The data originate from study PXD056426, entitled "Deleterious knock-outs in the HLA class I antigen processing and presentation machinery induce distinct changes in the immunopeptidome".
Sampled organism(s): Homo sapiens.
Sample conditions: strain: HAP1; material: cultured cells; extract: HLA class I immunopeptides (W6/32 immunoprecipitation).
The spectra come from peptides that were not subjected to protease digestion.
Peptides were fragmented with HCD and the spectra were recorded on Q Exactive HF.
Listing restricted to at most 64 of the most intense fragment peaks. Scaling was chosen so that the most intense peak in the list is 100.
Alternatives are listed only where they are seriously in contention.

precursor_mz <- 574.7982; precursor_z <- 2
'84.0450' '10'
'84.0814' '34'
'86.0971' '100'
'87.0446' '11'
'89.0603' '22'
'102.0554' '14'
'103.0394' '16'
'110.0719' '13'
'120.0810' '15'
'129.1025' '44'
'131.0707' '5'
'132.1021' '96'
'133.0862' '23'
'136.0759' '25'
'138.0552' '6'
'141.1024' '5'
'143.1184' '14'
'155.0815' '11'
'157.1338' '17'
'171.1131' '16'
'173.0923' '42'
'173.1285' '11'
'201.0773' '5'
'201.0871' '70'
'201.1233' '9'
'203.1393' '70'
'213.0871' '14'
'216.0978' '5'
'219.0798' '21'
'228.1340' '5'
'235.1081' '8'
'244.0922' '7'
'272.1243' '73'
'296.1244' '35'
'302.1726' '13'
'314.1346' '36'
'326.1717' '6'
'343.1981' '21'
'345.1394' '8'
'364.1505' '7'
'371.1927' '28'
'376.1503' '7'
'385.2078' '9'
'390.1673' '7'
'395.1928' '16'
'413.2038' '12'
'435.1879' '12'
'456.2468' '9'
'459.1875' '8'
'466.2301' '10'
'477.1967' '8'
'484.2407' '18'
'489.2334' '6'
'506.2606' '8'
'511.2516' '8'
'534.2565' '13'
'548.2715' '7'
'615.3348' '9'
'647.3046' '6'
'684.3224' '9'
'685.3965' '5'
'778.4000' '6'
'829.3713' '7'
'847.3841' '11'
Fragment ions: immonium L/I 86.10 | y1 132.10 | b3 272.12 | b2 201.09 | y2 203.14 | a2 173.09 | int. PDT 314.13 | int. PDT-H2O 296.12 | b4 371.19 | immonium Y 136.08 | a4 343.20 | int. PDTVA 484.24 | int. AV 171.11 | immonium E 102.06 | int. PD 213.09 | int. AV-CO 143.12 | b5 534.26 | int. PDTV 413.20 | int. TV-CO 173.13 | b8 847.38 | immonium E-H2O 84.05 | int. TV 201.12 | y6 615.33 | a5 506.26 | int. YPDT 477.20 | b8-H2O 829.37 | int. YPD 376.15 | y7 778.40
What it could be: {"AEAVYPDTVAL": 0.99}
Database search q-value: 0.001
Protein match: WD repeat-containing protein 62 (WDR62, O43379)
Protein positions: 355-365
Species: Homo sapiens